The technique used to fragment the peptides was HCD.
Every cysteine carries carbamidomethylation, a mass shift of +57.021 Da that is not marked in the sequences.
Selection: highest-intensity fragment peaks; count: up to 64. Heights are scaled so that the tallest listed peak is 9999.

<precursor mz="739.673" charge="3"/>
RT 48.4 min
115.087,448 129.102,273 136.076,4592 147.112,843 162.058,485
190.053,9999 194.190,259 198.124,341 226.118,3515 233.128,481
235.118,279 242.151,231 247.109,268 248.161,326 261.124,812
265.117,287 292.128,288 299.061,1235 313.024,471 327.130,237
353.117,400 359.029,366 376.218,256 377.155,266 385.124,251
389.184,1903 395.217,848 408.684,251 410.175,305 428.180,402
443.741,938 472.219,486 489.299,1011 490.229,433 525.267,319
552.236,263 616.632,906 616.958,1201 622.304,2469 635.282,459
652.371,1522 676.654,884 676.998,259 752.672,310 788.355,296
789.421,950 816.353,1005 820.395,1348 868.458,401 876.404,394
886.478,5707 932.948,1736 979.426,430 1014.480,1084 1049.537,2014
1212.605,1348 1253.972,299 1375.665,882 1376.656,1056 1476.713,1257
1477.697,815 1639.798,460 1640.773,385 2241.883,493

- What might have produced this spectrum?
  [Acetyl]-M[Oxidation]YPQYTYYYPHYLQTK, probability 0.99

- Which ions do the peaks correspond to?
  190.05: b1
886.48: y7
136.08: immonium Y
226.12: PQ internal
622.30: y14+++
1049.54: y8
389.18: YPQ internal
932.95: y14++
652.37: y5
820.40: y12++
1212.61: y9
1476.71: y11
1014.48: y15++
489.30: y4
816.35: PQYTYY internal
789.42: y6
443.74: y7++
676.65: y15+++
1375.67: y10
395.22: y6++
147.11: y1
261.12: YP internal
162.06: a1
233.13: YP-CO internal
1639.80: y12
490.23: PQYT internal
428.18: YTY internal
868.46: y7-H2O
353.12: b2
198.12: PQ-CO internal
248.16: y2
525.27: y8++
292.13: QY internal
265.12: YT internal
235.12: PH internal
129.10: y1-H2O
247.11: YT-H2O internal
376.22: y3
242.15: LQ internal